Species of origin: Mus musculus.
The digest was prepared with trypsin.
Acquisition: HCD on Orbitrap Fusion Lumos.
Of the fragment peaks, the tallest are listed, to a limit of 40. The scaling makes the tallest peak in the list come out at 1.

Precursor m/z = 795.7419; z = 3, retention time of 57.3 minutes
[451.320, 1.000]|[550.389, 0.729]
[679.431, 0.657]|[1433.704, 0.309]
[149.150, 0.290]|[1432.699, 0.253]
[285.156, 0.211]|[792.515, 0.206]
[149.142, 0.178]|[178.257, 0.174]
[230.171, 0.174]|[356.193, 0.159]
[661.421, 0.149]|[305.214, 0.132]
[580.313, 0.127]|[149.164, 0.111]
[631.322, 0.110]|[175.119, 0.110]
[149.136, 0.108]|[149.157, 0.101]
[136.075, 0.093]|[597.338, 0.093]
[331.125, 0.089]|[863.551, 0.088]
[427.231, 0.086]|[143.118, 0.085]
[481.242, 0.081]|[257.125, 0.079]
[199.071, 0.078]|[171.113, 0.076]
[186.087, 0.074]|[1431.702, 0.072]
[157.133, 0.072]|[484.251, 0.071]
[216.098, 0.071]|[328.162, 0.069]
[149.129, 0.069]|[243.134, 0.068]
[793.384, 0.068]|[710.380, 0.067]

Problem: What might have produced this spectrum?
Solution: AVNAAGLSEYSQDSEAIEVK[+304.2071]
Confidence: 0.99
Close rivals: none close

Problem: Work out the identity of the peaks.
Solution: imm. Y (136.075), a2 (143.118), b2 (171.113), internal NA (186.087), internal SQ (216.098), internal IE (243.134), internal NAA (257.125), b3 (285.156), whole tag (305.214), internal SQD (331.125), b4 (356.193), b5 (427.231), y1 (451.320), b6 (484.251), y2 (550.389), b7-NH3 (580.313), b7 (597.338), y3-H2O (661.421), y3 (679.431), y4 (792.515), y5 (863.551)

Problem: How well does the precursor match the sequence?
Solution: Using the theoretical m/z of 795.7417, one obtains an error of +0.3 ppm.

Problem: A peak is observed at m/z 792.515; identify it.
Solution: The annotation at m/z 792.515 is y4, which stands for the last 4 residues (IEVK), charge 1+.

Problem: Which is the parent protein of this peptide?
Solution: Myomesin-1 (Myom1, Q62234), residues 793 to 812.

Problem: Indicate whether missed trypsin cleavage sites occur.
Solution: No missed sites.